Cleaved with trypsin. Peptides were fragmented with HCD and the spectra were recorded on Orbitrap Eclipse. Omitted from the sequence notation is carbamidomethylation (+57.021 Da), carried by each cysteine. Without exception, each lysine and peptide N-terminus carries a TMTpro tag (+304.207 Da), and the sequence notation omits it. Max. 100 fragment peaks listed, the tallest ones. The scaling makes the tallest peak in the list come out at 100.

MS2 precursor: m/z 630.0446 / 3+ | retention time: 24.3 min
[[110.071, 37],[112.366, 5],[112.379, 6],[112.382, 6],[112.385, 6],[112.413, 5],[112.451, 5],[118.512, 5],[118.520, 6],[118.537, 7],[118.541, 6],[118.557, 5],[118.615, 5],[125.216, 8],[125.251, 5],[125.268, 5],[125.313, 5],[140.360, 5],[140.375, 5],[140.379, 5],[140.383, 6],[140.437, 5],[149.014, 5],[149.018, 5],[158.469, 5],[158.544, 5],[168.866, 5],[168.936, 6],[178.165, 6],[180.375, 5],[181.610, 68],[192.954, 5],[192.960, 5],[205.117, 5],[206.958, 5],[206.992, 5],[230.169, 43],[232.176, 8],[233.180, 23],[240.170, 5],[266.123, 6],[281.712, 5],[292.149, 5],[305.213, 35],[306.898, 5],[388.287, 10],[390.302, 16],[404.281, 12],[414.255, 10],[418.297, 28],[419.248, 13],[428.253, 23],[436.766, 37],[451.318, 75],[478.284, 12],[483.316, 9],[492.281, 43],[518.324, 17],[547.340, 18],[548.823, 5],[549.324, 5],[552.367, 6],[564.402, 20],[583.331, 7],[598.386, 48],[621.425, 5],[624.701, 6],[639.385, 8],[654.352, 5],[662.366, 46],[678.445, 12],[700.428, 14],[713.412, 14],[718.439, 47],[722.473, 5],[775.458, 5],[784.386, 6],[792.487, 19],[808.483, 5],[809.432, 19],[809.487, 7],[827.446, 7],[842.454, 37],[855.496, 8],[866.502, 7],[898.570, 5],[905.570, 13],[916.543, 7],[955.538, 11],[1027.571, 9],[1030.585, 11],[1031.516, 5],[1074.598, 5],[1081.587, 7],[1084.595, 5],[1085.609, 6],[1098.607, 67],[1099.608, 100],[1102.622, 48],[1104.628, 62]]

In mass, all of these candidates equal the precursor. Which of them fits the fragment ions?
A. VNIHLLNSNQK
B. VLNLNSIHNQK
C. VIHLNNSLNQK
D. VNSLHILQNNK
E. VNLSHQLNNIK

E.

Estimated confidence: 99%
Identified fragments: y1 = 451.318 | y2 = 564.402 | y3 = 678.445 | y4 = 792.487 | y5 = 905.570 | b1 = 404.281 | b2 = 518.324 | b4 = 718.439 | b5 = 855.496 | b5++ = 428.253 | b6++ = 492.281 | b7++ = 548.823 | y4-NH3 = 775.458 | b4-H2O = 700.428 | b5-H2O++ = 419.248 | b9-NH3++ = 654.352 | immonium H = 110.071 | whole tag = 305.213 | b7++ isotope = 549.324